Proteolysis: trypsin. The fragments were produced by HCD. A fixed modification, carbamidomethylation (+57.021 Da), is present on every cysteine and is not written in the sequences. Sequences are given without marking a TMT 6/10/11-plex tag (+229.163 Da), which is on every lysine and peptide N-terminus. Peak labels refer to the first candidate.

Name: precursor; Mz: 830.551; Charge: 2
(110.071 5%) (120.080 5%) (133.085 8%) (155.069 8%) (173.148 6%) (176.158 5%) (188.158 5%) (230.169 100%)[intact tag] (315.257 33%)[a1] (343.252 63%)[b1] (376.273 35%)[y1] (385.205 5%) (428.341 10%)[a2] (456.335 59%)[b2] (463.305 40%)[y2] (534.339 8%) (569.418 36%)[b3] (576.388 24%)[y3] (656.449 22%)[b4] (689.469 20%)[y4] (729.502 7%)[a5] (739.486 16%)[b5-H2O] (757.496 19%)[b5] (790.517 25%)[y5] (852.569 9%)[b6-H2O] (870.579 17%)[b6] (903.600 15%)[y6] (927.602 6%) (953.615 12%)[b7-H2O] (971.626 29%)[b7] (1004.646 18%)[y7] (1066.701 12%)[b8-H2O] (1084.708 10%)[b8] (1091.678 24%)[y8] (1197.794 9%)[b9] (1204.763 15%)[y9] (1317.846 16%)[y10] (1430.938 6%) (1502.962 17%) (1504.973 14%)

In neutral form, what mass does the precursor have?
It comes to 1659.087 Da, via (m/z − 1.00728) × 2.

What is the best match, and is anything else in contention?
LLLSTLTLLSK (99%)

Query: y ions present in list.
y1, y2, y3, y4, y5, y6, y7, y8, y9 and y10.